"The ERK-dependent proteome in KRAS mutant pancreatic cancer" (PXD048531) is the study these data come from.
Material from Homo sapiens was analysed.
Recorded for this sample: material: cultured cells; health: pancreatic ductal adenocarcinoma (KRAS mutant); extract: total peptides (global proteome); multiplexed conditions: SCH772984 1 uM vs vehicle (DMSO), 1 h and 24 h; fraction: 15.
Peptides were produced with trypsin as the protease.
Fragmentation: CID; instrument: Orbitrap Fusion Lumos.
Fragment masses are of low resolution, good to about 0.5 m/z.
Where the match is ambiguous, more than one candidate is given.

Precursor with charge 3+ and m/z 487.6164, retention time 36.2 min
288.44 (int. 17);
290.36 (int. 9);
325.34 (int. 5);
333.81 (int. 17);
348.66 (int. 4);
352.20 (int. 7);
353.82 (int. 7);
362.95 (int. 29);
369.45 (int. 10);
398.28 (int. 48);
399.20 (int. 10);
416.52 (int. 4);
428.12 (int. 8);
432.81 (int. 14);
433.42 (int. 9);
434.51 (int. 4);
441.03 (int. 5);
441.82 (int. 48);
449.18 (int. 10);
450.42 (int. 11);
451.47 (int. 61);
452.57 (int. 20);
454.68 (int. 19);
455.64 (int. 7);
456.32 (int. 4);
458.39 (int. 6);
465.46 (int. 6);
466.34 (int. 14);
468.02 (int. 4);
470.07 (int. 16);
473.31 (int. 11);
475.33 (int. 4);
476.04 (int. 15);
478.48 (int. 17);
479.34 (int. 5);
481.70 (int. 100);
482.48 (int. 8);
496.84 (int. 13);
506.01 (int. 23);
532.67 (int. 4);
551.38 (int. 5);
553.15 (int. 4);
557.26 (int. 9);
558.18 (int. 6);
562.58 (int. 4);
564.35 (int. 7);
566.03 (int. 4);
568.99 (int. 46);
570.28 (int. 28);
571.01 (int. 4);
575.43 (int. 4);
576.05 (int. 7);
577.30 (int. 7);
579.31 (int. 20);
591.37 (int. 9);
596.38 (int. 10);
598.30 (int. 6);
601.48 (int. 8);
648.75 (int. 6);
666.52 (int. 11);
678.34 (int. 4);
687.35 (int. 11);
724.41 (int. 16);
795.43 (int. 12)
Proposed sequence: [TMTpro]-FGSQASQK[TMTpro], confident
Modified residues: a TMTpro tag on the N-terminus and a TMTpro tag on K8
Theoretical neutral mass: 1459.8280 Da
Precursor error: -0.4 ppm
Matched intensity: 48%
Bonds covered: 5 of 7
Protein match: ADP-ribosylation factor GTPase-activating protein 1 (ARFGAP1, Q8N6T3)
Measured neutral mass: 1459.827 Da
Interpreted peaks: 451.47 [y1] | 579.31 [y2] | 290.36 [y2++] | 666.52 [y3] | 333.81 [y3++] | 369.45 [y4++] | 596.38 [b3] | 724.41 [b4] | 362.95 [b4++] | 795.43 [b5] | 398.28 [b5++] | 441.82 [b6++] | 433.42 [y5++ or y1-H2O] | 481.70 [precursor-H2O+++] | 452.57 [y1 13C]